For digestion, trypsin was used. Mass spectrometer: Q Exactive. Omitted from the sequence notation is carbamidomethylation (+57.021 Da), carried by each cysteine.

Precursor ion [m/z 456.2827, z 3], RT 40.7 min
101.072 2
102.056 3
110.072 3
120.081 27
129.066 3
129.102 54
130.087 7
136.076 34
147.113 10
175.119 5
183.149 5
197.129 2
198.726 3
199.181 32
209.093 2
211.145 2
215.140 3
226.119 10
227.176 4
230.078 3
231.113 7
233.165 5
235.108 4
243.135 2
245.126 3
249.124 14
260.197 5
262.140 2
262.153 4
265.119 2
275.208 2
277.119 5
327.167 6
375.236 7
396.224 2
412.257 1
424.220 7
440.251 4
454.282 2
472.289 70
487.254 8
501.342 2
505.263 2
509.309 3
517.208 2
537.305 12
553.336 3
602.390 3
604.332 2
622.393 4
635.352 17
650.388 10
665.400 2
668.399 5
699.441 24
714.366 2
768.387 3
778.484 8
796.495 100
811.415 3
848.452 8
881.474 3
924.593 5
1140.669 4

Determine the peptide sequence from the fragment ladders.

Taking the precursor at m/z 456.2827 with its charge of 3+, we get a neutral mass of 1365.826 Da.

y ladder as read from the C-terminus, with water plus a proton (19.018) as the base:
y1 147.113: +128.095 = K
y2 260.197: +113.084 = L/I
y 501.342: +241.145 = a mass that would fit L/I + Q
y 602.390: +101.048 = T
y 699.441: +97.051 = P
y 796.495: +97.054 = P
y 924.593: +128.098 = K
y 1140.669: +216.076 = a mass that would fit D + T, or E + S
Mass difference, last y ion to MH+: 226.16 = a mass that would fit L/I + L/I

b ions: N-terminus first, starting mass one proton (1.007):
b2 227.176: +226.169 = a mass that would fit L/I + L/I
b 668.399: +441.223 = an open gap

Combined: [226.169][216.076]KPPT[241.145]LK. These steps give only the mass of each gap. L is written for L/I.

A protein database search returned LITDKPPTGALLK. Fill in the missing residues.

226.169 Da is LI, whose residues add up to 226.168.
216.076 Da is TD, whose residues add up to 216.075.
241.145 Da is GAL, whose residues add up to 241.143.
The peptide's calculated mass is 1365.823 Da.

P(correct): 0.99
Annotated peaks:
147.113 → y1
260.197 → y2
501.342 → y5
602.390 → y6
699.441 → y7
796.495 → y8
924.593 → y9
1140.669 → y11
227.176 → b2
668.399 → b6
129.102 → y1-H2O
130.087 → y1-NH3
778.484 → y8-H2O
454.282 → y9-NH3²⁺
553.336 → b5-H2O
650.388 → b6-H2O
199.181 → a2
327.167 → internal PTGA
424.220 → internal PPTGA
440.251 → internal PTGAL
537.305 → internal PPTGAL